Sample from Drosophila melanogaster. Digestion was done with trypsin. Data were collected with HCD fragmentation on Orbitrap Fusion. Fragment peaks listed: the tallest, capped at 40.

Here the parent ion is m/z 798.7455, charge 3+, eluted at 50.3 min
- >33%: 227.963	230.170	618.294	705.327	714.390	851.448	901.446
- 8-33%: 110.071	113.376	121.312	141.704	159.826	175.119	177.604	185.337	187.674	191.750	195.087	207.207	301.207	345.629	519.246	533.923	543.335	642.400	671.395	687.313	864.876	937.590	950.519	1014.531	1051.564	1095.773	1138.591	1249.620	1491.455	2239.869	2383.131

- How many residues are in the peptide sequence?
  Number of residues: 21.

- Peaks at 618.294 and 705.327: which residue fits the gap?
  The peaks are 87.033 apart, matching serine (S) with residue mass 87.032.

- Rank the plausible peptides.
  (+229.16)-SGEDSPVLNQSTVHGIASPNR (confidence 99%)

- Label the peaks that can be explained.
  imm H 110.071
y1 175.119
internal-HG 195.087
tag ion 230.170
b4 618.294
b5-H2O 687.313
b5 705.327
y7 714.390
y8 851.448
b7 901.446
y9 950.519
b8 1014.531
y10 1051.564
y11 1138.591
y12-NH3 1249.620